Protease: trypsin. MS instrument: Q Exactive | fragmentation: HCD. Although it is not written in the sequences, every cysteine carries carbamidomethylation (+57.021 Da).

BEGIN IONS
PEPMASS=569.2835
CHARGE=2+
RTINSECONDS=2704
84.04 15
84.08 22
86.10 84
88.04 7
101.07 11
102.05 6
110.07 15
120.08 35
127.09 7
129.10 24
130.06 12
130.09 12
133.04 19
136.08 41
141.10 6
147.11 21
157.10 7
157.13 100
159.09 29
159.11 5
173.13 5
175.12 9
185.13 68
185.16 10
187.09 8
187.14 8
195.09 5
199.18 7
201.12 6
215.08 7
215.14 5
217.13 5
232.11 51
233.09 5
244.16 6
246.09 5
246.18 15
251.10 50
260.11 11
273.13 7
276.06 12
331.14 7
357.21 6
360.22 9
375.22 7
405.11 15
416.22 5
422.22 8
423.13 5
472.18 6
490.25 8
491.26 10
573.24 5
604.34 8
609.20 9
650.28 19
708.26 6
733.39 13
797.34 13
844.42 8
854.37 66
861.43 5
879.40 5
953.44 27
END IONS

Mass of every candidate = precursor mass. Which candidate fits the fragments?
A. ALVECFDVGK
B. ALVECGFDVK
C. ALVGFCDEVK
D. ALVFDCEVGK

Answer: C (ALVGFCDEVK). Number of matched b and y ions: 4 for A, 5 for B, 9 for C and 4 for D.

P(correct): 99%
Fragment matches: 147.11 y1 +K, 246.18 y2 +V, 375.22 y3 +E, 490.25 y4 +D, 650.28 y5 +C, 797.34 y6 +F, 854.37 y7 +G, 953.44 y8 +V, 185.13 b2 +AL, 129.10 y1-H2O, 130.09 y1-NH3, 357.21 y3-H2O, 157.13 a2, 157.10 internal VG, 276.06 internal CD, 405.11 internal CDE, 423.13 internal FCD, 84.04 immonium E-H2O, 84.08 immonium K-NH3, 86.10 immonium L/I, 88.04 immonium D, 102.05 immonium E, 120.08 immonium F, 133.04 immonium C(cam)